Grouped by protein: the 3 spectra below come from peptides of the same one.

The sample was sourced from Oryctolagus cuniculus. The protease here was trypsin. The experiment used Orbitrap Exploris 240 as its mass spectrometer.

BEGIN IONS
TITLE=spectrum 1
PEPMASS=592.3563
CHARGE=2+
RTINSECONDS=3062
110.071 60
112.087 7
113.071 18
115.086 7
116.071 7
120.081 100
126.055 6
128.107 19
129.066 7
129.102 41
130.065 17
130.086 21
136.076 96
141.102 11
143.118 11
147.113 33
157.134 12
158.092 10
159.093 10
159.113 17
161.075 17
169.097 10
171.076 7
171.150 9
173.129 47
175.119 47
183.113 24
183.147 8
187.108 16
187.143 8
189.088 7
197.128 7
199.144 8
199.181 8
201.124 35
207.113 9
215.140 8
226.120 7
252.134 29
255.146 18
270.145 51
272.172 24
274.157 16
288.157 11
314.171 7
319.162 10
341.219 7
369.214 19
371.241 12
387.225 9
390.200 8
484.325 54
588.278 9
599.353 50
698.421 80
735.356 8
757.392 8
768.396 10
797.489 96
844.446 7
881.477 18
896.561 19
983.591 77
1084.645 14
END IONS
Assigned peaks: imm. R-NH3 at 112.087; y(1)-NH3 at 158.092; internal SV-CO at 159.113; internal SV-H2O at 169.097; internal TS-H2O at 171.076; internal VV-CO at 171.150; a(2) at 173.129; y(1) at 175.119; b(2)-H2O at 183.113; internal SV at 187.108; internal TS at 189.088; internal VP at 197.128; internal VV at 199.144; b(2) at 201.124; y(2)-NH3 at 255.146; b(3)-H2O at 270.145; y(2) at 272.172; b(3) at 288.157; internal VVD at 314.171; b(4)-H2O at 369.214; y(3) at 371.241; b(4) at 387.225; y(4) at 484.325; y(5) at 599.353; y(6) at 698.421; y(7) at 797.489; y(8) at 896.561; y(9) at 983.591; y(10) at 1084.645
Proposed sequence: VTSVVVDIVPR
Estimated probability: 0.99
Other contenders: nothing close

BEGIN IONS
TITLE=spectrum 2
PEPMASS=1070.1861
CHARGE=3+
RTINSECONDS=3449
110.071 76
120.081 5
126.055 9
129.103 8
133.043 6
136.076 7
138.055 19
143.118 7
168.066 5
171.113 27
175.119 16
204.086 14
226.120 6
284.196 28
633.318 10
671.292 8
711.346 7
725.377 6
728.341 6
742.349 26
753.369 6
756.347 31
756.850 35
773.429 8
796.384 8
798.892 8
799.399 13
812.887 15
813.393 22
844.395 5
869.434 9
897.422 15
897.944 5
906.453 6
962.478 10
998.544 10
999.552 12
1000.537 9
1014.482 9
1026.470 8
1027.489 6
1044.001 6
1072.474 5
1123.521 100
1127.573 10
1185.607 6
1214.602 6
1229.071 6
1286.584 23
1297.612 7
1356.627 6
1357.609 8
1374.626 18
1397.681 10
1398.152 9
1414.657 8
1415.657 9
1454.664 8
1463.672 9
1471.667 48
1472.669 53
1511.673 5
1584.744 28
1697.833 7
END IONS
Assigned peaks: imm. H at 110.071; imm. F at 120.081; imm. C(cam) at 133.043; imm. Y at 136.076; a(2) at 143.118; b(2) at 171.113; y(1) at 175.119; b(3) at 284.196; y(6) at 633.318; a(8) at 725.377; b(8) at 753.369; b(15)^2+ at 756.347; b(15)^2+ isotope at 756.850; y(7) at 796.384; b(16)^2+ at 812.887; b(16)^2+ isotope at 813.393; b(17)^2+ at 869.434; y(8) at 897.422; b(18)^2+ at 897.944; b(11) at 1014.482; y(9) at 1026.470; y(10) at 1123.521; b(12) at 1127.573; b(13) at 1214.602; y(11) at 1286.584; b(14)-H2O at 1356.627; b(14) at 1374.626; y(12) at 1414.657; y(12) isotope at 1415.657; y(13) at 1471.667; y(13) isotope at 1472.669; b(15) at 1511.673; y(14) at 1584.744; y(15) at 1697.833
Proposed sequence: VALMGGSHGGFLSC[+57.0215]HLIGQYPETYGAC[+57.0215]VAR
Estimated probability: 0.90
Other contenders: nothing close

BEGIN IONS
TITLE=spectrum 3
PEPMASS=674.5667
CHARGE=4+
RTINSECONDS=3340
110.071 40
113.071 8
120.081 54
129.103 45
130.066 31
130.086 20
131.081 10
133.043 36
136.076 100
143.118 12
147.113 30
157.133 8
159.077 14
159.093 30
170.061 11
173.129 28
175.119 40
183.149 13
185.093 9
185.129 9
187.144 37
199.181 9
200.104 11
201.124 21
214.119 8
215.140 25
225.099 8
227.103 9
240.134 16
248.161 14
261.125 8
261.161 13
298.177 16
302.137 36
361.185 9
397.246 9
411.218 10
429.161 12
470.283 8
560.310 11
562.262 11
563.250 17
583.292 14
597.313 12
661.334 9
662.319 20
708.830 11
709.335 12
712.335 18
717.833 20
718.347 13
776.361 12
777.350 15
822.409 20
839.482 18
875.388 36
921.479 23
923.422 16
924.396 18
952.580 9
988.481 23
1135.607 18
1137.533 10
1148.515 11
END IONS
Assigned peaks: imm. H at 110.071; y(1)-H2O at 129.103; y(1)-NH3 at 130.086; imm. C(cam) at 133.043; imm. Y at 136.076; y(1) at 147.113; imm. W at 159.093; y(2) at 248.161; b(2) at 261.125; internal PSL at 298.177; internal PSLV at 397.246; y(3) at 411.218; b(5) at 560.310; y(4) at 597.313; b(12)-H2O^2+ at 708.830; b(12)-H2O^2+ isotope at 709.335; y(5) at 712.335; b(12)^2+ at 717.833; y(6) at 875.388; y(7) at 988.481; y(8) at 1148.515
Proposed sequence: YPSLVPHHQC[+57.0215]SQLC[+57.0215]LYDWYTK
Estimated probability: 0.99
Other contenders: nothing close

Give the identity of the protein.
Acylamino-acid-releasing enzyme (APEH, P25154).

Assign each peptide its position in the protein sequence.
YPSLVPHHQCSQLCLYDWYTK (319-339), VTSVVVDIVPR (340-350), VALMGGSHGGFLSCHLIGQYPETYGACVAR (581-610).

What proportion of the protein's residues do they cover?
The sequence coverage is 62 of 737 residues, equal to 8%.